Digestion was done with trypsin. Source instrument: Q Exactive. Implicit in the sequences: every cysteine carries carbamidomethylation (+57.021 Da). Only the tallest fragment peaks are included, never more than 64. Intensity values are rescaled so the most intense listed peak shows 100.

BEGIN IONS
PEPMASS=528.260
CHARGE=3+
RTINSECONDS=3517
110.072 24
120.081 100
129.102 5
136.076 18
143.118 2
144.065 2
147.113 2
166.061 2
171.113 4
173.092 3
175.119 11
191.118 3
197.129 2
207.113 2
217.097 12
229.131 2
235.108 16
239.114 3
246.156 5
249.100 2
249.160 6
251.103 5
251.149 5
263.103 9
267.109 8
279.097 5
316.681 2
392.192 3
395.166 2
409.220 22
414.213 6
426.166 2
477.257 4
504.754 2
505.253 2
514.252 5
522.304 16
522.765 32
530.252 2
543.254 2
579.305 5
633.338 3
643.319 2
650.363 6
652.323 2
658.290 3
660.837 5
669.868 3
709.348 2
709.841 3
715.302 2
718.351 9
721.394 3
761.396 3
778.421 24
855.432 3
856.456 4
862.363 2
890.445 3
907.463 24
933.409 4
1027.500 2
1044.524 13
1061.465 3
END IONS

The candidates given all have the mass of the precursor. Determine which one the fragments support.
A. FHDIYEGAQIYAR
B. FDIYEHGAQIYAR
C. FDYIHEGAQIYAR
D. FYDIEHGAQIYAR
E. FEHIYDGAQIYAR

C fits best.

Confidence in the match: 99%
Fragment assignments: 110.072 = imm. H | 120.081 = imm. F | 136.076 = imm. Y | 175.119 = y(1) | 229.131 = y(2)-NH3 | 235.108 = a(2) | 239.114 = int HE-CO | 246.156 = y(2) | 249.100 = int HE-H2O | 251.103 = int DY-CO | 251.149 = int IH | 263.103 = b(2) | 267.109 = int HE | 279.097 = int DY | 392.192 = y(3)-NH3 | 395.166 = int HEGA | 409.220 = y(3) | 414.213 = int YIH | 426.166 = b(3) | 514.252 = y(9)-NH3++ | 522.304 = y(4) | 522.765 = y(9)++ | 543.254 = int YIHE | 579.305 = y(10)++ | 633.338 = y(5)-NH3 | 650.363 = y(5) | 652.323 = y(11)-NH3++ | 660.837 = y(11)++ | 709.348 = y(12)-H2O++ | 709.841 = y(12)-NH3++ | 718.351 = y(12)++ | 721.394 = y(6) | 761.396 = y(7)-NH3 | 778.421 = y(7) | 890.445 = y(8)-NH3 | 907.463 = y(8) | 933.409 = b(8) | 1027.500 = y(9)-NH3 | 1044.524 = y(9) | 1061.465 = b(9)